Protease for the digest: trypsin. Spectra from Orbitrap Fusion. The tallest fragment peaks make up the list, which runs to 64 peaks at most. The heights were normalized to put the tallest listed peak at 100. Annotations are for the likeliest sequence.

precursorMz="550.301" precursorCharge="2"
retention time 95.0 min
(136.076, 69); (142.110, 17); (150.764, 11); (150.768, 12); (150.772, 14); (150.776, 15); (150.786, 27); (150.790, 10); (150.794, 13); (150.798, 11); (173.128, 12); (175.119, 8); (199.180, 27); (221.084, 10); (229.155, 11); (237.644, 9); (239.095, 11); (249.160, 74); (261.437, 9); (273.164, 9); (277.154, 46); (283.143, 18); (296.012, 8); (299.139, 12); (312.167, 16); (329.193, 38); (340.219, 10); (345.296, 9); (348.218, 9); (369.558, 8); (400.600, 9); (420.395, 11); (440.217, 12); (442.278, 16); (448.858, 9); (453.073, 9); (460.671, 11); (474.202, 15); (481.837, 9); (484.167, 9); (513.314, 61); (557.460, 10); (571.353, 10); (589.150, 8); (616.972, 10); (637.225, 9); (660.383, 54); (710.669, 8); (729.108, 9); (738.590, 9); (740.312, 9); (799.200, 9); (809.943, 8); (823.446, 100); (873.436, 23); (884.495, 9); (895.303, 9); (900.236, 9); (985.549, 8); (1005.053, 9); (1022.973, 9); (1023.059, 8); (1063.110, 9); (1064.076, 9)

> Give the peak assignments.
175.119 = y1+; 329.193 = y3+; 442.278 = y4+; 513.314 = y5+; 660.383 = y6+; 823.446 = y7+; 277.154 = b2+; 440.217 = b3+; 312.167 = y3-NH3+; 249.160 = a2+; 474.202 = int YYF; 136.076 = imm(Y)

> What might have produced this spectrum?
LYYFAIPGR
Match confidence: 0.99

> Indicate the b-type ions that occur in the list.
b2 and b3.

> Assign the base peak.
Peak m/z 823.446 -> y7+: the last 7 residues (YFAIPGR), charge 1+.

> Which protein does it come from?
Uncharacterized protein (CHLRE_16g688550v5, A8JBA7), residues 5 to 13.